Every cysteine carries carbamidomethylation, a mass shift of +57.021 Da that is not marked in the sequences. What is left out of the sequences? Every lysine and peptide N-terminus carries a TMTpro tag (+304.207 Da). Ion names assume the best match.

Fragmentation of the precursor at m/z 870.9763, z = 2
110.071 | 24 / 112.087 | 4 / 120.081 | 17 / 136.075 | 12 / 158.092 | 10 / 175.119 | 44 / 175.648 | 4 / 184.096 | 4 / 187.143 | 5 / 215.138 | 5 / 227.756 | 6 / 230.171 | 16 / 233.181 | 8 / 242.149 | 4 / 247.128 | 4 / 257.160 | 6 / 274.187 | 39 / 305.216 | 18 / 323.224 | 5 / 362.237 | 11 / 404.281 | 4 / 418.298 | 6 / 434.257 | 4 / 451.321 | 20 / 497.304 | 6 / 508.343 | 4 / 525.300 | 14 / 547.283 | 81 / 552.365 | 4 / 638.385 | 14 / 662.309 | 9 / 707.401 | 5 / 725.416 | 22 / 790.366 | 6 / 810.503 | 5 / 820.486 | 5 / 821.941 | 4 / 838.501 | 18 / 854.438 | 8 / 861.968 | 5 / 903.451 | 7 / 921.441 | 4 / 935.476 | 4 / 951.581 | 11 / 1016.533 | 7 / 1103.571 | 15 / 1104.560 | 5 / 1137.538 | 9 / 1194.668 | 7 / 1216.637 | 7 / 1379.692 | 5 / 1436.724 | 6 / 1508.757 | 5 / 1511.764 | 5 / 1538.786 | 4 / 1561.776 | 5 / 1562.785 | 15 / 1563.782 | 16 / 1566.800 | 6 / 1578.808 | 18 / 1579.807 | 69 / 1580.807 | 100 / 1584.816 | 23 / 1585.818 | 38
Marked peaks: immonium R-NH3 = 112.087, immonium Y = 136.075, y1-NH3 = 158.092, y1 = 175.119, internal LQ = 242.149, y2-NH3 = 257.160, y2 = 274.187, intact tag = 305.216, b1 = 362.237, a2 = 497.304, b2 = 525.300, y5 = 547.283, b3 = 638.385, y6 = 662.309, b4-H2O = 707.401, b4 = 725.416, y7 = 790.366, a5 = 810.503, b5-H2O = 820.486, b5 = 838.501, parent-H2O(2+) = 861.968, y8 = 903.451, b6 = 951.581, y9 = 1016.533, y10 = 1103.571, b8 = 1194.668, y11 = 1216.637
Proposed sequence: GYLSLLQDSGEVR, 99%
PTMs: only the fixed ones
Formula: C70[13C]7H126N18[15N]2O25
Calculated monoisotopic mass: 1739.9379 Da
Error: +0.1 ppm
Explained intensity: 44%
Protein's organism: Homo sapiens
Precursor neutral mass: 1739.938 Da
Cleavage: one end was not made by the enzyme
Order taken from the database: S9-E11

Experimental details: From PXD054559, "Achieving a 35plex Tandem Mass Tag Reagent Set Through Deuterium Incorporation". Derived from Homo sapiens. Sample conditions: material: cells. Enzyme: trypsin. Note that fragmentation was by HCD.